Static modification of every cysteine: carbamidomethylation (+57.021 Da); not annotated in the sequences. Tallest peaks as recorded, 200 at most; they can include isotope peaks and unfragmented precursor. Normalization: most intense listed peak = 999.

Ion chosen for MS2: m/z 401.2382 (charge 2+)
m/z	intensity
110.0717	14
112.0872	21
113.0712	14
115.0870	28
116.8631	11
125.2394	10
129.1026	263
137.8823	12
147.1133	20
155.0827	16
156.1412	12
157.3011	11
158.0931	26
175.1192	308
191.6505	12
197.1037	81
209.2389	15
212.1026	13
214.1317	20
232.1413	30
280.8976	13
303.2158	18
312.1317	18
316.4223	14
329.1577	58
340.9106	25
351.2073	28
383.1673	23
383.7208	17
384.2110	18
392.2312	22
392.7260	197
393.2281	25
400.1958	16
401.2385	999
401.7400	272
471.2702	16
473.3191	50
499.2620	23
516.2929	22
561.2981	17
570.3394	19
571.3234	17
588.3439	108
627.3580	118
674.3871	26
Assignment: GRDAVKR [90%]
Molecular formula: C32H60N14O10
Precursor error: +0.2 ppm
Share of listed intensity explained: 78%
Cleavages seen: 4 of 6
Protein: Eukaryotic translation initiation factor 4 gamma 1 (EIF4G1, Q04637)
Residues: 1217-1223
Measured neutral mass: 800.462 Da
Peak assignments: 112.0872 [immonium R-17]; 158.0931 [y1-17]; 175.1192 [y1]; 197.1037 [b2-17]; 214.1317 [b2]; 303.2158 [y2]; 312.1317 [b3-17]; 329.1577 [b3]; 383.1673 [b4-17]; 392.2312 [precursor-18^2+]; 392.7260 [precursor-17^2+]; 393.2281 [precursor-17^2+ 13C]; 401.2385 [precursor^2+]; 401.7400 [precursor^2+ 13C]; 471.2702 [a5]; 473.3191 [y4]; 499.2620 [b5]; 570.3394 [y5-18]; 571.3234 [y5-17]; 588.3439 [y5]; 627.3580 [b6]

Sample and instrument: Sample species: Homo sapiens. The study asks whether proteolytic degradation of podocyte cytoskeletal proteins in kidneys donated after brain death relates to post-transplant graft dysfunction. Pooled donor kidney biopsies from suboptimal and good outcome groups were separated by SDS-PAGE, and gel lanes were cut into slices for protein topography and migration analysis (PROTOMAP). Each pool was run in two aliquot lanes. Protease used: trypsin. Recorded on Q Exactive HF.